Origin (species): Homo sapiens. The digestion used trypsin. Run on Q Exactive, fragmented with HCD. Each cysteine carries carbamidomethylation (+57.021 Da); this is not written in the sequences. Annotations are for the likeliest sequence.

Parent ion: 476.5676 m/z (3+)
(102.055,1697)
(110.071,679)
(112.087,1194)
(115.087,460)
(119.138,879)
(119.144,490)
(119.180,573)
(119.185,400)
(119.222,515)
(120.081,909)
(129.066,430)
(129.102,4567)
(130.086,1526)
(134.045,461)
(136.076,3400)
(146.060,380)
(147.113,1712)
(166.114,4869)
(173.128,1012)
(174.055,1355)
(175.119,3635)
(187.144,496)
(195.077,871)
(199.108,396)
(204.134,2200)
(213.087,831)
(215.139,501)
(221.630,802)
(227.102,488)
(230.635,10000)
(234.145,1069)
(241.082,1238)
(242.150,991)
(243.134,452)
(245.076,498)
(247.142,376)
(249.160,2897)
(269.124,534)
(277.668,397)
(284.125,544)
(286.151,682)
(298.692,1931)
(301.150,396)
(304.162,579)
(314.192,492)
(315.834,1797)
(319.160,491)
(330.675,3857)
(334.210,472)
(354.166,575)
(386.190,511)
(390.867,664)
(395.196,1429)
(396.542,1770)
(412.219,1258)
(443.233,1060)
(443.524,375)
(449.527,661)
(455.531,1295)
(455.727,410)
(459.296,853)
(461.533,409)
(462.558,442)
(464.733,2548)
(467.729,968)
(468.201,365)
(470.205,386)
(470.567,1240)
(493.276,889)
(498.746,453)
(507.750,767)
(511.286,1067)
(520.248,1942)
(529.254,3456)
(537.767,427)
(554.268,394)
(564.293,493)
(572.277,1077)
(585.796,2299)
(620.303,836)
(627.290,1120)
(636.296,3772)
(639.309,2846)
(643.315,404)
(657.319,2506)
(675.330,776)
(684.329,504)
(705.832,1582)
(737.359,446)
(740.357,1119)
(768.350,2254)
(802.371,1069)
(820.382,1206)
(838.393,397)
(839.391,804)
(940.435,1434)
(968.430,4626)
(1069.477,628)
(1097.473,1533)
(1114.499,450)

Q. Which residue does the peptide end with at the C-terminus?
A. R, arginine.

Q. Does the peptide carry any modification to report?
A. Yes. To report: cyclisation to pyroglutamate on the N-terminus.

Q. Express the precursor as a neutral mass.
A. Taking the proton mass 1.00728 off the m/z and then multiplying by 3 gives 1426.681 Da.

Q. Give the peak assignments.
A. 175.119 y1 | 166.114 y2(2+) | 230.635 y3(2+) | 330.675 y5(2+) | 395.196 y6(2+) | 537.767 y8(2+) | 396.542 y9(3+) | 241.082 b2 | 354.166 b3 | 639.309 b5 | 768.350 b6 | 839.391 b7 | 968.430 b8 | 1097.473 b9 | 627.290 b10(2+) | 314.192 y2-NH3 | 443.233 y3-NH3 | 221.630 y3-H2O(2+) | 572.277 y4-NH3 | 286.151 y4-H2O(2+) | 643.315 y5-NH3 | 386.190 y6-H2O(2+) | 464.733 y7-NH3(2+) | 529.254 y8-NH3(2+) | 585.796 y9-NH3(2+) | 213.087 a2 | 740.357 a6 | 940.435 a8 | 1069.477 a9 | 470.567 precursor-H2O(3+) | 215.139 internal EL-CO | 243.134 internal EL | 102.055 imm. E | 112.087 imm. R-NH3

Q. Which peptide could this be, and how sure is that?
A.
1. (pyro)-QELEREAEERR	confident